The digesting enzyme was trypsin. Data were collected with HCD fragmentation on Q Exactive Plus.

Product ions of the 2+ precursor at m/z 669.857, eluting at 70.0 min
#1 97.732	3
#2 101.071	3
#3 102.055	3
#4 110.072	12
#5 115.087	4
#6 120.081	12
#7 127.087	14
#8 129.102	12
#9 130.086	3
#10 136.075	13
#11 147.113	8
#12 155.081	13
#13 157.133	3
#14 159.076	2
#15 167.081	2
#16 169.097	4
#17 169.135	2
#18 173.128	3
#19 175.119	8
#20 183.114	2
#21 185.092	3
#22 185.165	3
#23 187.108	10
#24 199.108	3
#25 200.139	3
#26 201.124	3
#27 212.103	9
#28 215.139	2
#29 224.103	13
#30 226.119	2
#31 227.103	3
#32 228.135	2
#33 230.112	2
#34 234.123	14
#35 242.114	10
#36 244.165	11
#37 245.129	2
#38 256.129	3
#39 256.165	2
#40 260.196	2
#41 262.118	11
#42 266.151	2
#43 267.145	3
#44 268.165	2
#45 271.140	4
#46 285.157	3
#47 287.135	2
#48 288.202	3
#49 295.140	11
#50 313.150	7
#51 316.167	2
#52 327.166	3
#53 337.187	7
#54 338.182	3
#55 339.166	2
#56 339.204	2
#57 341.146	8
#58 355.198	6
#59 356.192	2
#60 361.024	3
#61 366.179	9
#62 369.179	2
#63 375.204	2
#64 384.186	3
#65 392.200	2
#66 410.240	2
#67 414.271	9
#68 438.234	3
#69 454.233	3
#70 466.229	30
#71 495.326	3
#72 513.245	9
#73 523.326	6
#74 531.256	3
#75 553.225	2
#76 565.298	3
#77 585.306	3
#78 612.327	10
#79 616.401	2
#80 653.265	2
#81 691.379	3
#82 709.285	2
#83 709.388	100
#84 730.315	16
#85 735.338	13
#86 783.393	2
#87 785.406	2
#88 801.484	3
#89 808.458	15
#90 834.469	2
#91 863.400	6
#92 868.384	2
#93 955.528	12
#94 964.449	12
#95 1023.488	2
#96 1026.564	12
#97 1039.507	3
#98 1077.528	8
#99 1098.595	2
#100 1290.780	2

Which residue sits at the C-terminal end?
Lysine (K)

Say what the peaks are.
147.113 is y1; 244.165 is y2; 709.388 is y7; 355.198 is y7++; 808.458 is y8; 955.528 is y9; 1026.564 is y10; 155.081 is b2; 242.114 is b3; 313.150 is b4; 384.186 is b5; 531.256 is b6; 129.102 is y1-H2O; 130.086 is y1-NH3; 691.379 is y7-H2O; 224.103 is b3-H2O; 295.140 is b4-H2O; 366.179 is b5-H2O; 513.245 is b6-H2O; 1077.528 is b12-H2O; 127.087 is a2; 285.157 is a4; 356.192 is a5; 159.076 is internal SA; 167.081 is internal PS-H2O; 169.097 is internal PA; 185.092 is internal PS; 199.108 is internal EP-CO; 212.103 is internal SAA-H2O; 227.103 is internal EP; 230.112 is internal SAA; 256.129 is internal PSA; 266.151 is internal PPA; 327.166 is internal PSAA; 337.187 is internal PPAA; 369.179 is internal PAAE; 466.229 is internal PPAAE; 102.055 is imm(E); 120.081 is imm(F)

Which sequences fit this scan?
GPSAAFVPPAAEPK
Estimated probability: 0.99

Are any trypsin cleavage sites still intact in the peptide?
Missed cleavages: none.

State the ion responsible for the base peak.
The peak at m/z 709.388 comes from y7, that is, the last 7 residues (PPAAEPK), charge 1+.

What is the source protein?
Proto-oncogene tyrosine-protein kinase Src (Src, P05480), residues 48 to 61.